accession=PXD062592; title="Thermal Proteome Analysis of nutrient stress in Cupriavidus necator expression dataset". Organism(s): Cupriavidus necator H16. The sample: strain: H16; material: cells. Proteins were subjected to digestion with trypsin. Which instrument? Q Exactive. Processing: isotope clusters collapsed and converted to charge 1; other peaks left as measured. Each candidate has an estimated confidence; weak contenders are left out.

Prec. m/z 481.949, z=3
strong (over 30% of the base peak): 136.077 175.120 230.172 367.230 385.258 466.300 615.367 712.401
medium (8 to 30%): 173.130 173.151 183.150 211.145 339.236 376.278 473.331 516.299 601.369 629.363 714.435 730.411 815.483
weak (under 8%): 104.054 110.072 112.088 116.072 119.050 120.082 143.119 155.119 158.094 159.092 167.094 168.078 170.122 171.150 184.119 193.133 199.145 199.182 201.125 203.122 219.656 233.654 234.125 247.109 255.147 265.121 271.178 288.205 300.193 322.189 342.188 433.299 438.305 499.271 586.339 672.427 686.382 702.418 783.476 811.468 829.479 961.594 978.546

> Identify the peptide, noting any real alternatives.
[TMT6plex]-HVYTVVMPIR [firm, 99%]

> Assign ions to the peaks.
y1 = 175.120; y2 = 288.205; y3 = 385.258; y3^2+ = 193.133; y4 = 516.299; y5 = 615.367; y6 = 714.435; y7 = 815.483; y8 = 978.546; b1 = 367.230; b1^2+ = 184.119; b2 = 466.300; b2^2+ = 233.654; b3 = 629.363; b4 = 730.411; b5 = 829.479; y1-17 = 158.094; y2-17 = 271.178; y4-17 = 499.271; b4-18 = 712.401; b5-18 = 811.468; a1 = 339.236; a2 = 438.305; a3 = 601.369; a4 = 702.418; VV-28 internal = 171.150; TV-28 internal = 173.130; PI-28 internal = 183.150; VV internal = 199.145; TV internal = 201.125; PI internal = 211.145; YT-18 internal = 247.109; YT internal = 265.121; TVV internal = 300.193; MPI internal = 342.188; imm. M = 104.054; imm. H = 110.072; imm. R-17 = 112.088; imm. Y = 136.077; intact tag = 230.172

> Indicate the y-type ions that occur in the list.
y1, y2, y3, y4, y5, y6, y7 and y8.

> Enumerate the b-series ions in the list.
b1, b2, b3, b4 and b5.

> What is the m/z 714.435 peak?
The annotation at m/z 714.435 is y6, which stands for the last 6 residues (VVMPIR), charge 1+.

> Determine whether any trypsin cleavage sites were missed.
The peptide contains none.